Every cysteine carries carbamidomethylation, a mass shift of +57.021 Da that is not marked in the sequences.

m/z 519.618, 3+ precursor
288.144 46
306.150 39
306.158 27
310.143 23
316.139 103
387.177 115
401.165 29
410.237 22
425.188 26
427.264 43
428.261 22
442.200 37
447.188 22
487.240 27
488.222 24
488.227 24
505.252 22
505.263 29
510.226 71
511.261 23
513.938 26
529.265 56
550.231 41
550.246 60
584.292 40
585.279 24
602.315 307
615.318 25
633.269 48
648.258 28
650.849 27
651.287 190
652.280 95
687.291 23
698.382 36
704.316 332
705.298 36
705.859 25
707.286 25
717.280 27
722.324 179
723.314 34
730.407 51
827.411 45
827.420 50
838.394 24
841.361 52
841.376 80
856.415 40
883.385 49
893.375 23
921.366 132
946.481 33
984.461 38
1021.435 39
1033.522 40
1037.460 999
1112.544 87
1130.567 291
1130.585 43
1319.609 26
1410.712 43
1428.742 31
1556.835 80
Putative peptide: KQAVPSSEKPTEQK
Certainty: 99%
Modifications: none | Elemental formula: C66H113N19O24 | Bond coverage: 11 of 13 | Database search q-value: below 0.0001 | Protein: Dihydrolipoamide acetyltransferase component of pyruvate dehydrogenase complex (D1632_10155, A0A3M7LB03) | Position in protein: 214-227 | Species: Chryseobacterium nematophagum | Precursor neutral mass: 1555.832 Da | Residues whose order the peaks leave open: T11-Q13
Fragment assignments: 401.165 internal PSSE, 410.237 b4-NH3, 427.264 b4, 488.227 y4-NH3, 505.263 y4, 513.938 precursor-NH3^3, 585.279 y5-NH3, 602.315 y5, 615.318 y11^2, 650.849 y12^2, 698.382 b7, 705.859 b13^2, 730.407 y6, 827.420 b8, 946.481 y8, 1033.522 y9, 1112.544 y10-H2O, 1130.567 y10, 1410.712 b13, 1428.742 y13

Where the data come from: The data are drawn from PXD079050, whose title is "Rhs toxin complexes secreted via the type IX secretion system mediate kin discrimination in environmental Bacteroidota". The sample material stems from Chryseobacterium nematophagum. The proteins underwent trypsin digestion. Data were collected on timsTOF HT.